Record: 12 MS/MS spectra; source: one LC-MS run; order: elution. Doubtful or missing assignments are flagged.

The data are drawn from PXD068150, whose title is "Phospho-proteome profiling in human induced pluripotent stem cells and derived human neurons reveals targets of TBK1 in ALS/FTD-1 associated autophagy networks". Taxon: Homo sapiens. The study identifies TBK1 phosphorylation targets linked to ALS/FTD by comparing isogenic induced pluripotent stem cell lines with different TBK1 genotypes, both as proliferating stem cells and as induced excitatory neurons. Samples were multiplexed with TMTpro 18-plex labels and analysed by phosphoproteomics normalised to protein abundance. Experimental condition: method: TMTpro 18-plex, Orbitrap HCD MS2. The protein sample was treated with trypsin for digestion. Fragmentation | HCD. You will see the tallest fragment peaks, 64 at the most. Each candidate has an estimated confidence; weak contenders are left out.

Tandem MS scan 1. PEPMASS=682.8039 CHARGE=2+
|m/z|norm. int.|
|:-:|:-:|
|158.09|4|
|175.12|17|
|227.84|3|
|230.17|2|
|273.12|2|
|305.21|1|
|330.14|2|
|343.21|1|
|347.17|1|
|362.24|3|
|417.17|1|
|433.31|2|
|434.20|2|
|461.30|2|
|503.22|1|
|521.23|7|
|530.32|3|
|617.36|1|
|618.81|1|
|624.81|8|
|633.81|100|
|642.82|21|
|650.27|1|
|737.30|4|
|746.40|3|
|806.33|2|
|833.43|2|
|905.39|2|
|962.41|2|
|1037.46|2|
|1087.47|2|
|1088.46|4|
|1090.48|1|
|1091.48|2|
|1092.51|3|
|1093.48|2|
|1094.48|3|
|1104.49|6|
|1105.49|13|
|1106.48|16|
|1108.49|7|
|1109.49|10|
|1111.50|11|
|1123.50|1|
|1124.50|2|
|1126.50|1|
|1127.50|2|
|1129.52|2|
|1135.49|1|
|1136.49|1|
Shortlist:
* [+304.2071]-GVS[+79.9663]SESSGDR (almost certain)
Calculated monoisotopic mass: 1363.5941 Da
Precursor error: -0.7 ppm
Residues whose order the peaks leave open: G8-D9
Assigned peaks: y1 at 175.12 | y3 at 347.17 | y4 at 434.20 | y5 at 521.23 | y6 at 650.27 | y7 at 737.30 | b1 at 362.24 | b2 at 461.30 | y1-NH3 at 158.09 | y2-NH3 at 273.12 | y3-NH3 at 330.14 | y4-NH3 at 417.17 | y5-H2O at 503.22 | y8-H3PO4 at 806.33 | y9-H3PO4 at 905.39 | b3-H3PO4 at 530.32 | b4-H3PO4 at 617.36 | b5-H3PO4 at 746.40 | b6-H3PO4 at 833.43 | b9-H3PO4 at 1092.51 | a2 at 433.31 | prec-H3PO4(2+) at 633.81 | tag ion at 305.21

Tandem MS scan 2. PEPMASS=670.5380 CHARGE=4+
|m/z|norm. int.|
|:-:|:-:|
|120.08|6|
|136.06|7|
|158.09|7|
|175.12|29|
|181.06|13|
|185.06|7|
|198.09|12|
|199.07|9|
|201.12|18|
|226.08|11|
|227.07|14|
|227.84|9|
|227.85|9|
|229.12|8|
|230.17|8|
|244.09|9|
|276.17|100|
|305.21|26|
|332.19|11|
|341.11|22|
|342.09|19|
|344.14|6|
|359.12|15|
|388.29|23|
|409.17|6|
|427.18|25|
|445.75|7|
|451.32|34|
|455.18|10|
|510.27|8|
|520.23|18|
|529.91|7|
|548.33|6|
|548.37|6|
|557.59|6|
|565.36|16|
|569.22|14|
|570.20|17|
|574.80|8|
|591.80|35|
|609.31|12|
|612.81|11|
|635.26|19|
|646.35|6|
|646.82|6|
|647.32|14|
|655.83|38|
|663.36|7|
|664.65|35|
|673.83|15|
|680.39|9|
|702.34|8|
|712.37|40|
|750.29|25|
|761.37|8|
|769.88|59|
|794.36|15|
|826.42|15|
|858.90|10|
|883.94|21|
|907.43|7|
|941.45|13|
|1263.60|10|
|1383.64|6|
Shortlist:
* [+304.2071]-RSDVQEES[+79.9663]EGS[+79.9663]DTDDNK[+304.2071] (about even)
* [+304.2071]-RSDVQEES[+79.9663]EGSDT[+79.9663]DDNK[+304.2071] (about even)
Assigned peaks for the first candidate: y1 at 451.32 | y2 at 565.36 | y3 at 680.39 | b3(2+) at 332.19 | b5(2+) at 445.75 | b6(2+) at 510.27 | b7(2+) at 574.80 | y2-NH3 at 548.33 | b3-NH3 at 646.35 | b8-H3PO4(2+) at 609.31 | b9-H3PO4(2+) at 673.83 | b10-H3PO4(2+) at 702.34 | tag ion at 305.21

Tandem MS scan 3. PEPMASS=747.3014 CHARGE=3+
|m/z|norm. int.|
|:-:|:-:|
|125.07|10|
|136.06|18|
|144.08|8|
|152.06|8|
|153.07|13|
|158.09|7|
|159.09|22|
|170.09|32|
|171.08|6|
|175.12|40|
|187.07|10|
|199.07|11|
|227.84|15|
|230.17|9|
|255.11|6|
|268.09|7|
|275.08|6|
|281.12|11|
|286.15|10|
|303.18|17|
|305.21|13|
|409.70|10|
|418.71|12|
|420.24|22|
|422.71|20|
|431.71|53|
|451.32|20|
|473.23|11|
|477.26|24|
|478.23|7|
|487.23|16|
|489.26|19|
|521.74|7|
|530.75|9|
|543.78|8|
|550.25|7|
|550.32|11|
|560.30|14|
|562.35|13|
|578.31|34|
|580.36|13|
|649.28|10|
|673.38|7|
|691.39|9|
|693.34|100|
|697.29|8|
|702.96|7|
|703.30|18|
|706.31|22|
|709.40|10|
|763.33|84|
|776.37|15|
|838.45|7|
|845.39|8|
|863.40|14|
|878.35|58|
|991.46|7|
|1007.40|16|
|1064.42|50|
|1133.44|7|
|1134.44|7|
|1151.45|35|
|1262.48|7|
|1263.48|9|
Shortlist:
* [+304.2071]-DGTDT[+79.9663]SQSGEDGGC[+57.0215]WQR (about even)
* [+304.2071]-DGTDTS[+79.9663]QSGEDGGC[+57.0215]WQR (about even)
Assigned peaks for the first candidate: y1 at 175.12 | y2 at 303.18 | y3 at 489.26 | y4 at 649.28 | y5 at 706.31 | y6 at 763.33 | y7 at 878.35 | y8 at 1007.40 | y9 at 1064.42 | y10 at 1151.45 | b1 at 420.24 | b2 at 477.26 | b3 at 578.31 | b4 at 693.34 | y1-NH3 at 158.09 | y2-NH3 at 286.15 | y10-H2O at 1133.44 | y11-NH3 at 1262.48 | b3-H2O at 560.30 | b5-H3PO4 at 776.37 | b6-H3PO4 at 863.40 | b7-H3PO4 at 991.46 | a3 at 550.32 | internal-GE at 187.07 | internal-GGC[+57.0215] at 275.08 | imm W at 159.09 | tag ion at 305.21 | y10-H2O 13C at 1134.44 | y11-NH3 13C at 1263.48

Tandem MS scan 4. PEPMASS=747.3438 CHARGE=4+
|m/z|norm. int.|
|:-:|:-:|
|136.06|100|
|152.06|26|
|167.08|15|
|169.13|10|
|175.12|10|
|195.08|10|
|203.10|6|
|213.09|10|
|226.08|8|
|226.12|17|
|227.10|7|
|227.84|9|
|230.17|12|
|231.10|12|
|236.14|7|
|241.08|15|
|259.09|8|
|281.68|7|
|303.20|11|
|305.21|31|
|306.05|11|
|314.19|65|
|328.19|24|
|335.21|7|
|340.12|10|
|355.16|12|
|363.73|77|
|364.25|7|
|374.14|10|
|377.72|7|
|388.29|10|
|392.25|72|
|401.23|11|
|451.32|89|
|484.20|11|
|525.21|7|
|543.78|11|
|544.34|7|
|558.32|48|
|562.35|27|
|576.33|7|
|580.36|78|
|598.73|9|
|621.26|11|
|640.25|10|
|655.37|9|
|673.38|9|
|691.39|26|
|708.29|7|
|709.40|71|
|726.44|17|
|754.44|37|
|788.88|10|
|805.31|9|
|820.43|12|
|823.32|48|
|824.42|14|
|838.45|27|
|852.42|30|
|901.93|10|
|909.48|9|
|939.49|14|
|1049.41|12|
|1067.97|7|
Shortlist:
* [+304.2071]-SPS[+79.9663]PVPQEEHSDPEM[+15.9949]TEEEK[+304.2071] (almost certain)
Calculated monoisotopic mass: 2985.3448 Da
Precursor error: +0.4 ppm
Residues whose order the peaks leave open: P2-V5, P6-M15
Assigned peaks: y1 at 451.32 | y2 at 580.36 | y3 at 709.40 | y4 at 838.45 | y5 at 939.49 | y15(2+) at 1067.97 | b1 at 392.25 | b5 at 852.42 | y2-H2O at 562.35 | y2-H2O(2+) at 281.68 | y3-H2O at 691.39 | y4-H2O at 820.43 | b3-H3PO4 at 558.32 | b4-H3PO4 at 655.37 | b5-H3PO4 at 754.44 | b12-H3PO4(2+) at 788.88 | b14-H3PO4(2+) at 901.93 | a1 at 364.25 | a5 at 824.42 | internal-TE-CO at 203.10 | internal-DP at 213.09 | internal-PQ at 226.12 | internal-PE at 227.10 | internal-TE at 231.10 | internal-EE-H2O at 241.08 | internal-EE at 259.09 | internal-HSD at 340.12 | internal-PQE at 355.16 | internal-PEM[+15.9949] at 374.14 | internal-PQEE at 484.20 | internal-PQEEH at 621.26 | internal-PQEEHS at 708.29 | tag ion at 305.21

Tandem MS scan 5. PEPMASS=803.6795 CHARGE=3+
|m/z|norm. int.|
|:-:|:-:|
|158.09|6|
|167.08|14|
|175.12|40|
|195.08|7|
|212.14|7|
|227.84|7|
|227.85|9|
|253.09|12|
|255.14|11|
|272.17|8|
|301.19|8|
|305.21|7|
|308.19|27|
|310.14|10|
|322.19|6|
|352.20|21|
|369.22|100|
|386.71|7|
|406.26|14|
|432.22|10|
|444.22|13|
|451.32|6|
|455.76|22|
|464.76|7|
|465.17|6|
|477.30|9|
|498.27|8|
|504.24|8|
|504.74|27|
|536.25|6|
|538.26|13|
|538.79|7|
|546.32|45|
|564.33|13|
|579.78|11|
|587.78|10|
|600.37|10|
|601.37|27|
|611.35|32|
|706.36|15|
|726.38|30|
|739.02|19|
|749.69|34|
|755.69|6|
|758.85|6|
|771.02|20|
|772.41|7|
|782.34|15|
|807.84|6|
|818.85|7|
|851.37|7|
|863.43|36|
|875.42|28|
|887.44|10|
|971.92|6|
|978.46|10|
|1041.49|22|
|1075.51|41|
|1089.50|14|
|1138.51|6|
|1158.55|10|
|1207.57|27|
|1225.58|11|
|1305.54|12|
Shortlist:
* [+304.2071]-TAS[+79.9663]PEDSDM[+15.9949]PDHDLEPPR (almost certain)
Calculated monoisotopic mass: 2408.0164 Da
Precursor error: +0.1 ppm
Residues whose order the peaks leave open: S3-M9
Assigned peaks: y1 at 175.12 | y2 at 272.17 | y3 at 369.22 | y4 at 498.27 | y5 at 611.35 | y6 at 726.38 | y7 at 863.43 | y7(2+) at 432.22 | y8 at 978.46 | y9 at 1075.51 | y9(2+) at 538.26 | b1 at 406.26 | b2 at 477.30 | y1-NH3 at 158.09 | y2-NH3 at 255.14 | y3-NH3 at 352.20 | y10-CH4SO at 1158.55 | b3-H3PO4 at 546.32 | b5-H3PO4 at 772.41 | b6-H3PO4 at 887.44 | b8-H3PO4 at 1089.50 | b15-H3PO4(2+) at 971.92 | prec-H3PO4(3+) at 771.02 | prec-CH4SO(3+) at 782.34 | internal-DH at 253.09 | internal-PDHD at 465.17 | tag ion at 305.21

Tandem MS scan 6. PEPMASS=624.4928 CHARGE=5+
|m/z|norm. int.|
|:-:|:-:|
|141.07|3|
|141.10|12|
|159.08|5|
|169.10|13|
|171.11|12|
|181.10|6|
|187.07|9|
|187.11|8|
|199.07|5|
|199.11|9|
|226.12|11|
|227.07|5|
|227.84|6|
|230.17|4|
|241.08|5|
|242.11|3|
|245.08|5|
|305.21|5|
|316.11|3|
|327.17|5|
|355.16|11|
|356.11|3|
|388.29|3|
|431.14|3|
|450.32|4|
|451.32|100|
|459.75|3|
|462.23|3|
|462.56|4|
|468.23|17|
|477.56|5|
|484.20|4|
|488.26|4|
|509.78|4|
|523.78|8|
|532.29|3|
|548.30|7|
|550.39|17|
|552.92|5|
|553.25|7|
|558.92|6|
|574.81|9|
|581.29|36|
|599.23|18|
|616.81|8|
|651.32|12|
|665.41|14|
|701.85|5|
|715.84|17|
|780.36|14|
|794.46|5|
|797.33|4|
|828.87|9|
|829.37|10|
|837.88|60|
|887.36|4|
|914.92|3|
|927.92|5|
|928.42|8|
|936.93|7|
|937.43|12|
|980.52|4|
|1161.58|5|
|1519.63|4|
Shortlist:
* [+304.2071]-ARQEEGADAS[+79.9663]EEDPTPAGEEDVK[+304.2071] (almost certain)
Calculated monoisotopic mass: 3117.4273 Da
Precursor error: +0.1 ppm
Residues whose order the peaks leave open: A1-E5, S10-T15, P16-A17, G18-E19
Assigned peaks: y1 at 451.32 | y2 at 550.39 | y3 at 665.41 | y4 at 794.46 | y6 at 980.52 | y8(2+) at 574.81 | b5(2+) at 459.75 | b6(2+) at 488.26 | b7(2+) at 523.78 | b8 at 1161.58 | b8(2+) at 581.29 | b9(2+) at 616.81 | b10-H3PO4(2+) at 651.32 | b11-H3PO4(2+) at 715.84 | b12-H3PO4(2+) at 780.36 | b13-H3PO4(2+) at 837.88 | b15-H3PO4(2+) at 936.93 | internal-PA-CO at 141.10 | internal-EG-CO at 159.08 | internal-PA at 169.10 | internal-PT-CO at 171.11 | internal-PT-H2O at 181.10 | internal-EG at 187.07 | internal-PT at 199.11 | internal-PAG at 226.12 | internal-ED-H2O at 227.07 | internal-ED at 245.08 | internal-EEG at 316.11 | internal-TPAG at 327.17 | internal-PAGE at 355.16 | internal-GEED at 431.14 | internal-PAGEE at 484.20 | internal-PAGEED at 599.23 | tag ion at 305.21 | b15-H3PO4(2+) 13C at 937.43

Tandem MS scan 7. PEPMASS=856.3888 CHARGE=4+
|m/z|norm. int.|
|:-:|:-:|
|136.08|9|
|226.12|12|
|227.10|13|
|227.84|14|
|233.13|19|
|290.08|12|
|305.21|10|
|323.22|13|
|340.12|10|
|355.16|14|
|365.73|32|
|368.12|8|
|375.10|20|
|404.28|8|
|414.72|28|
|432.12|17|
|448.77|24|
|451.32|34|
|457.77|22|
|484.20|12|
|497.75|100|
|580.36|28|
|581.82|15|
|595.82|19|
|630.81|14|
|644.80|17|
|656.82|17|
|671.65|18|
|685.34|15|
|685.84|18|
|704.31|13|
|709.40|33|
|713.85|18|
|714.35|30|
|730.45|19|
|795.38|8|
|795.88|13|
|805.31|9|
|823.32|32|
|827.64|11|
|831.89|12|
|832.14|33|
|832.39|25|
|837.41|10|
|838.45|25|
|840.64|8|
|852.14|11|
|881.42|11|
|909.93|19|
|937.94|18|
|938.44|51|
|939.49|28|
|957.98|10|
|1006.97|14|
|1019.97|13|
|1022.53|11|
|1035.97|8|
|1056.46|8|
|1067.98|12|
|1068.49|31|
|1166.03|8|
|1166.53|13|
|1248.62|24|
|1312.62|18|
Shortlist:
* [+304.2071]-VTRS[+79.9663]PS[+79.9663]PVPQEEHSDPEM[+15.9949]TEEEK[+304.2071] (highly likely)
* [+304.2071]-VT[+79.9663]RSPS[+79.9663]PVPQEEHSDPEM[+15.9949]TEEEK[+304.2071] (less likely)
Calculated monoisotopic mass: 3421.5283 Da
Precursor error: -0.6 ppm
Residues whose order the peaks leave open: T2-S4, P5-S6, P7-V8, P9-D15, P16-M18
Assigned peaks for the first candidate: y1 at 451.32 | y2 at 580.36 | y3 at 709.40 | y4 at 838.45 | y5 at 939.49 | y8 at 1312.62 | y8(2+) at 656.82 | y15(2+) at 1067.98 | y17(2+) at 1166.03 | b1 at 404.28 | b4(2+) at 414.72 | b8(2+) at 644.80 | b15(3+) at 704.31 | y6-CH4SO at 1022.53 | y8-CH4SO at 1248.62 | y15-CH4SO(2+) at 1035.97 | b4-H3PO4 at 730.45 | b4-H3PO4(2+) at 365.73 | b6-H3PO4(2+) at 497.75 | b8-H3PO4(2+) at 595.82 | b12-H3PO4(2+) at 837.41 | b15-H3PO4(2+) at 1006.97 | prec-H3PO4(4+) at 831.89 | prec-NH3(4+) at 852.14 | internal-PQ at 226.12 | internal-PE at 227.10 | internal-HSD at 340.12 | internal-PQE at 355.16 | internal-PQEE at 484.20 | tag ion at 305.21 | prec-H3PO4(4+) 13C at 832.14 | prec-H3PO4(4+) 13C2 at 832.39 | y17(2+) 13C at 1166.53

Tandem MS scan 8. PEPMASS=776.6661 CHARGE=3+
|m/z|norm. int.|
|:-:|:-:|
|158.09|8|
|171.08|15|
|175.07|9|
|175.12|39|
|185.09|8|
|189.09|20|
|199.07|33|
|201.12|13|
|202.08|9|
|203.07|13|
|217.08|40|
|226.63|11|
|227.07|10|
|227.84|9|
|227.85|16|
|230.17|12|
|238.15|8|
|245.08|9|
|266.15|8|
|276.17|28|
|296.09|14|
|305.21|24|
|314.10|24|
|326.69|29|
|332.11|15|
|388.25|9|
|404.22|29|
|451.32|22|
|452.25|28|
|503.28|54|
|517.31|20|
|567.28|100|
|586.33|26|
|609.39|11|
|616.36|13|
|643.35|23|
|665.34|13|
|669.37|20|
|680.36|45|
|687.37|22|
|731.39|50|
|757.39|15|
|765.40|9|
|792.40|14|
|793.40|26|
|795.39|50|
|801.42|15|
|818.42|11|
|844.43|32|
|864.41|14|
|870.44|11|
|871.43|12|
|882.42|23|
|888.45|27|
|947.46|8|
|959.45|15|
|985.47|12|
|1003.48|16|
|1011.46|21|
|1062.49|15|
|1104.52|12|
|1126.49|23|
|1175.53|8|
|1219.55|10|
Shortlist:
* [+304.2071]-M[+15.9949]DIDSEDTDSNTS[+79.9663]LQTR (almost certain)
Calculated monoisotopic mass: 2326.9797 Da
Precursor error: -1.4 ppm
Residues whose order the peaks leave open: T8-S13
Assigned peaks: y1 at 175.12 | y2 at 276.17 | y3 at 404.22 | y4 at 517.31 | b1 at 452.25 | b2 at 567.28 | b3 at 680.36 | b4 at 795.39 | b5 at 882.42 | b6 at 1011.46 | b7 at 1126.49 | y1-NH3 at 158.09 | y5-H3PO4 at 586.33 | y6-H3PO4 at 687.37 | y7-H3PO4 at 801.42 | y8-H3PO4 at 888.45 | y9-H3PO4 at 1003.48 | y10-H3PO4 at 1104.52 | y11-H3PO4 at 1219.55 | b2-CH4SO at 503.28 | b3-CH4SO at 616.36 | b4-CH4SO at 731.39 | b5-CH4SO at 818.42 | b5-H2O at 864.41 | b6-CH4SO at 947.46 | b7-CH4SO at 1062.49 | internal-DS-CO at 175.07 | internal-SE-CO at 189.09 | internal-SE-H2O at 199.07 | internal-SN at 202.08 | internal-DS at 203.07 | internal-SE at 217.08 | internal-ED-H2O at 227.07 | internal-ED at 245.08 | internal-DSE-H2O at 314.10 | internal-DSE at 332.11 | tag ion at 305.21

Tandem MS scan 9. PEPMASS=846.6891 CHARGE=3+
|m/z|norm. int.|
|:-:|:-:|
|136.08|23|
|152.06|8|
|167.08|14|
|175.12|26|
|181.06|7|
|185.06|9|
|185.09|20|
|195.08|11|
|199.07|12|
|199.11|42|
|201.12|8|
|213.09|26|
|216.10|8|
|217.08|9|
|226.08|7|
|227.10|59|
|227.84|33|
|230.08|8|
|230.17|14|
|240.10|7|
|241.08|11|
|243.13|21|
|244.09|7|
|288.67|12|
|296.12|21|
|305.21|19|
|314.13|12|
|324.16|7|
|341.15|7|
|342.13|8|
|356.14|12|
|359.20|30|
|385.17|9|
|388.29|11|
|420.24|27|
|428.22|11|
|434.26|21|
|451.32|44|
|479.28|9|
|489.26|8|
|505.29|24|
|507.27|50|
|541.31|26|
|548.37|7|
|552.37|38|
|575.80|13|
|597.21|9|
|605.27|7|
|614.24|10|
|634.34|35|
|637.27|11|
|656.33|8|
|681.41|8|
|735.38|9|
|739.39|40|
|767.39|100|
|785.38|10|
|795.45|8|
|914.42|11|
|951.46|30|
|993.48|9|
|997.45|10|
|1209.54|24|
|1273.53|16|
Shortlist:
* [+304.2071]-DSPYPESSPDM[+15.9949]EEDLS[+79.9663]PSR (almost certain)
Calculated monoisotopic mass: 2537.0478 Da
Precursor error: -0.9 ppm
Residues whose order the peaks leave open: P3-Y4, P5-E6, S7-S16, P17-S18
Assigned peaks: y1 at 175.12 | y3 at 359.20 | b1 at 420.24 | b2 at 507.27 | b4 at 767.39 | b6 at 993.48 | y4-H3PO4 at 428.22 | y5-H3PO4 at 541.31 | y6-H3PO4 at 656.33 | y7-H3PO4 at 785.38 | y8-H3PO4 at 914.42 | y11-H3PO4 at 1273.53 | y11-H3PO4(2+) at 637.27 | b2-H2O at 489.26 | a2 at 479.28 | a4 at 739.39 | internal-PES-H2O at 296.12 | internal-PES at 314.13 | imm Y at 136.08 | tag ion at 305.21

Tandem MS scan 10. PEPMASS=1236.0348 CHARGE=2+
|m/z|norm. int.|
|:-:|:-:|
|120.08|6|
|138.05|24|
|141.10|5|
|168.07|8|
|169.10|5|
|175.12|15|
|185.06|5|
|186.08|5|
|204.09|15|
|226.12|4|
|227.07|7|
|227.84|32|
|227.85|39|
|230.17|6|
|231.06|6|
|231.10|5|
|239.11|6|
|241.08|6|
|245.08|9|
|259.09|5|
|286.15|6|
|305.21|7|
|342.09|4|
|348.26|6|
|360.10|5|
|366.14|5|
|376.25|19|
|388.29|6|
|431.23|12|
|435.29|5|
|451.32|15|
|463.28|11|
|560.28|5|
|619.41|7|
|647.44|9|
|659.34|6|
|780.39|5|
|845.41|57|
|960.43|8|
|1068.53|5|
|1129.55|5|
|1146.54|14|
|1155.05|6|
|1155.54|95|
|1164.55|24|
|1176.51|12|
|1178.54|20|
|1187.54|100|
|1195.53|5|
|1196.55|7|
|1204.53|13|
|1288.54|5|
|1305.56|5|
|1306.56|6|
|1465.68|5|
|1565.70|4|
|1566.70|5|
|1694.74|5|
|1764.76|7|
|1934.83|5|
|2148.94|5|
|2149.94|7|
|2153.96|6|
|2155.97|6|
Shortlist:
* [+304.2071]-ASM[+15.9949]S[+79.9663]EFLESEDGEVEQQR (almost certain)
Calculated monoisotopic mass: 2470.0532 Da
Precursor error: +0.8 ppm
Residues whose order the peaks leave open: M3-S4, F6-L7, S9-E10, G12-E13
Assigned peaks: y1 at 175.12 | y3 at 431.23 | y4 at 560.28 | y5 at 659.34 | y7 at 845.41 | y8 at 960.43 | y10 at 1176.51 | y11 at 1305.56 | y13 at 1565.70 | y14 at 1694.74 | b1 at 376.25 | b2 at 463.28 | y2-NH3 at 286.15 | b7-H3PO4 at 1068.53 | a1 at 348.26 | a2 at 435.29 | imm F at 120.08 | tag ion at 305.21 | y11 13C at 1306.56 | y13 13C at 1566.70

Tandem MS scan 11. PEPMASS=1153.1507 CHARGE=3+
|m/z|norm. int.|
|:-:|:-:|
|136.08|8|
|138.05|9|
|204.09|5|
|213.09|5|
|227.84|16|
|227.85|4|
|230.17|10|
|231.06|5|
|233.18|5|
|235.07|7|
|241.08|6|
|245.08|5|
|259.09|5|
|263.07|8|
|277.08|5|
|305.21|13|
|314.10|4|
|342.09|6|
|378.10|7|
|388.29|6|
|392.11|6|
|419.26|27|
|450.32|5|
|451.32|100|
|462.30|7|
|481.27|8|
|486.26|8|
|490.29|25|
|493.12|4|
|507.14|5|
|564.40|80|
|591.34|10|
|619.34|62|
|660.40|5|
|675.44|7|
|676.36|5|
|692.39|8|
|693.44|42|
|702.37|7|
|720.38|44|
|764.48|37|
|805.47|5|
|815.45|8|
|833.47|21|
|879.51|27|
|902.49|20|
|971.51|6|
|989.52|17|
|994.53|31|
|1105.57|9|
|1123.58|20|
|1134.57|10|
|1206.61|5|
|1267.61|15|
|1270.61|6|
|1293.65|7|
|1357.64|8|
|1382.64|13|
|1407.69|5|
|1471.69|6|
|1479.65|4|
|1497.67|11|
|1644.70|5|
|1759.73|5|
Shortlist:
* [+304.2071]-NAETLS[+79.9663]SYDDDM[+15.9949]DENSM[+15.9949]EDDAELK[+304.2071] (more likely than not)
* [+304.2071]-NAETLSS[+79.9663]YDDDM[+15.9949]DENSM[+15.9949]EDDAELK[+304.2071] (less likely)
Assigned peaks for the first candidate: y1 at 451.32 | y2 at 564.40 | y3 at 693.44 | y4 at 764.48 | y5 at 879.51 | y6 at 994.53 | y7 at 1123.58 | y8 at 1270.61 | y9 at 1357.64 | y10 at 1471.69 | b1 at 419.26 | b2 at 490.29 | b3 at 619.34 | b4 at 720.38 | b5 at 833.47 | y3-H2O at 675.44 | y7-H2O at 1105.57 | y8-CH4SO at 1206.61 | y9-CH4SO at 1293.65 | y10-CH4SO at 1407.69 | b4-H2O at 702.37 | b5-H2O at 815.45 | b6-H3PO4 at 902.49 | b7-H3PO4 at 989.52 | b9-H3PO4 at 1267.61 | b10-H3PO4 at 1382.64 | b11-H3PO4 at 1497.67 | b12-H3PO4 at 1644.70 | b13-H3PO4 at 1759.73 | a2 at 462.30 | a3 at 591.34 | a4 at 692.39 | a5 at 805.47 | internal-DD at 231.06 | internal-SM[+15.9949] at 235.07 | internal-DE at 245.08 | internal-DM[+15.9949] at 263.07 | internal-M[+15.9949]E at 277.08 | internal-DDM[+15.9949] at 378.10 | internal-M[+15.9949]DE at 392.11 | internal-DDDM[+15.9949] at 493.12 | internal-DM[+15.9949]DE at 507.14 | imm Y at 136.08 | tag ion at 305.21

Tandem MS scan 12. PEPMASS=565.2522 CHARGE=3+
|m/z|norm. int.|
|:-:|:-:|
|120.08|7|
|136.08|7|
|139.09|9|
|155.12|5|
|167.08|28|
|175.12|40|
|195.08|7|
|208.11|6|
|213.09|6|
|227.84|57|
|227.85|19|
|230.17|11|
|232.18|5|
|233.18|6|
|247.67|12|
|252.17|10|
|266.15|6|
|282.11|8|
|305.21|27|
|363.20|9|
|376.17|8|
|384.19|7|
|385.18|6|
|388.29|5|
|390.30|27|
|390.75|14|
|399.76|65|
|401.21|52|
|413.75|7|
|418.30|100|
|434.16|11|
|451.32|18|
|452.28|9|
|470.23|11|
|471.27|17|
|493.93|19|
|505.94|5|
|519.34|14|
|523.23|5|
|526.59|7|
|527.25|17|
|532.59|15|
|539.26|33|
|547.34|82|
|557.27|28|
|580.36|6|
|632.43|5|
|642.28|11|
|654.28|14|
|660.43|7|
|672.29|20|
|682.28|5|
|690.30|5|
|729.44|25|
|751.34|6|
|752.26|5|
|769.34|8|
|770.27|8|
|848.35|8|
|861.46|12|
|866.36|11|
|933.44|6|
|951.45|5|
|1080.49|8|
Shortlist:
* [+304.2071]-LEIS[+79.9663]PDSS[+79.9663]PER (almost certain)
Calculated monoisotopic mass: 1692.7334 Da
Precursor error: +0.8 ppm
Residues whose order the peaks leave open: D6-S8, P9-E10
Assigned peaks: y1 at 175.12 | y3 at 401.21 | y6 at 770.27 | y7(2+) at 434.16 | b1 at 418.30 | b2 at 547.34 | b3 at 660.43 | y3-NH3 at 384.19 | y4-H3PO4 at 470.23 | y5-H3PO4 at 557.27 | y6-H3PO4 at 672.29 | y6-H2O at 752.26 | y7-H3PO4 at 769.34 | y7-H3PO4(2+) at 385.18 | b4-H3PO4 at 729.44 | a1 at 390.30 | a2 at 519.34 | a3 at 632.43 | prec-H3PO4(3+) at 532.59 | internal-PD at 213.09 | tag ion at 305.21